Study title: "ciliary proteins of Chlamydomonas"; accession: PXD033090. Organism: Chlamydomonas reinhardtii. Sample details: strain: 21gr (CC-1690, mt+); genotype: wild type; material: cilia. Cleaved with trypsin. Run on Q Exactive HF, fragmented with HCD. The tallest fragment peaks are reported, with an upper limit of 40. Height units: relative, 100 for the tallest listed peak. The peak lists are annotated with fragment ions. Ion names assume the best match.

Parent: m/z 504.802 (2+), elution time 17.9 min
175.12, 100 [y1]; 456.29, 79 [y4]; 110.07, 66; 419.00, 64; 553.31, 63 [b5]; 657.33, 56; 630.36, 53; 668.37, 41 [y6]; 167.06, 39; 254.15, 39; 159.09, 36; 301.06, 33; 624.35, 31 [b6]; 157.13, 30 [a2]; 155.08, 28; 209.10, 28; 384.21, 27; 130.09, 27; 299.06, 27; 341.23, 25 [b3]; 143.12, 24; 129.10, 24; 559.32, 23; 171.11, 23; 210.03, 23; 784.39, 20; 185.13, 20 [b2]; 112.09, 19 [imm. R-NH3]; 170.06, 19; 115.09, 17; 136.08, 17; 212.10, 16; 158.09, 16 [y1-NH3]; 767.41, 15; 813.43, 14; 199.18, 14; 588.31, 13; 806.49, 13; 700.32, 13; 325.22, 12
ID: LARPDAPLR
Est. probability: 99%
Lower-ranked matches: none in contention
Modified residues: none
Molecular formula: C44H77N15O12
Share of listed intensity explained: 34%
Bond coverage: 5 of 8
Taxon: Chlamydomonas reinhardtii
Order not fixed by the main ion series: L1-A2, P4-D5, P7-L8